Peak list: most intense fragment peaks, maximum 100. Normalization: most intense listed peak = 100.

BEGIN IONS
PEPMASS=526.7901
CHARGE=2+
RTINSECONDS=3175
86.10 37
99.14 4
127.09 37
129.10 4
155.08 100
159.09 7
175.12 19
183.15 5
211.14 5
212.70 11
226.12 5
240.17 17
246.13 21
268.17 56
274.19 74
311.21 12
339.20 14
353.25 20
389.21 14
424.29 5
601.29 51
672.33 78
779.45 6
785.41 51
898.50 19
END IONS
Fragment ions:
imm(L/I) 86.10
a2 127.09
b2 155.08
y1 175.12
internal PL-CO 183.15
internal PL 211.14
a3 240.17
b3 268.17
y2 274.19
y3 389.21
y5 601.29
y6 672.33
y7 785.41
y8 898.50
Rank 1: GPLIAPDDVR (99%)
Modified residues: none
Monoisotopic mass: 1051.5662 Da
Mass error: -0.5 ppm
Explained intensity: 84%
Bond coverage: 7 of 9
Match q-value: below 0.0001
Neutral mass: 1051.566 Da

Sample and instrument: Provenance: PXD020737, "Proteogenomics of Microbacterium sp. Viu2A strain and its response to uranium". The sample was taken from Microbacterium sp. Experimental condition: strain: Viu2A. The protease used was trypsin. Acquired on Q Exactive HF.